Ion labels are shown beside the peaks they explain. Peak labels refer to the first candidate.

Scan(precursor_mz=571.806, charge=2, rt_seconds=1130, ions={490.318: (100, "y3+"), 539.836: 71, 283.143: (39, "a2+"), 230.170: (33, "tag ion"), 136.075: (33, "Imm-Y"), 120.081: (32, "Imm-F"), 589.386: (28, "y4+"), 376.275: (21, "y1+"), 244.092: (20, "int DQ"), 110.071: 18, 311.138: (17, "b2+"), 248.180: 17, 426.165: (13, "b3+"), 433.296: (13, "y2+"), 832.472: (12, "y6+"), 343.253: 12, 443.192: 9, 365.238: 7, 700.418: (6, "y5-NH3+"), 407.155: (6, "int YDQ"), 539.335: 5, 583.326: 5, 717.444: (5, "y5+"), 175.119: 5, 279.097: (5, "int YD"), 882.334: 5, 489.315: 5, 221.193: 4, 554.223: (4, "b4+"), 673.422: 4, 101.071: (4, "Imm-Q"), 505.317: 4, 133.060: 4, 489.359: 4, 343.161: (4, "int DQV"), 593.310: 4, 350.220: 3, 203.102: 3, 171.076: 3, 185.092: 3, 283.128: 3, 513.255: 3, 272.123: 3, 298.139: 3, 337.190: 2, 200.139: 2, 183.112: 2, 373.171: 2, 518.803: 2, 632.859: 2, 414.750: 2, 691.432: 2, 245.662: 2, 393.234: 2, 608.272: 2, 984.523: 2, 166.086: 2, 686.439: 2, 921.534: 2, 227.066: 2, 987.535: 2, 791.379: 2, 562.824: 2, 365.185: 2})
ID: FYDQVGGK(+229.16), 99%
Modifications: a TMT 6/10/11-plex tag on K8
Theoretical neutral mass: 1141.5971 Da
Explained intensity: 61%
Backbone bonds with an ion: 6 of 7
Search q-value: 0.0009
Precursor neutral mass: 1141.597 Da
Stretches of unproven order: F1-Y2

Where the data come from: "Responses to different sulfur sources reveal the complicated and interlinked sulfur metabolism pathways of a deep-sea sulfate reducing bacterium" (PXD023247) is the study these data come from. Origin (species): Oceanidesulfovibrio marinus. Experimental condition: run type: fraction series; strain: CS1; material: cells. Enzymatic digestion was performed using trypsin. The measurements used Q Exactive Plus as the mass spectrometer and HCD for fragmentation.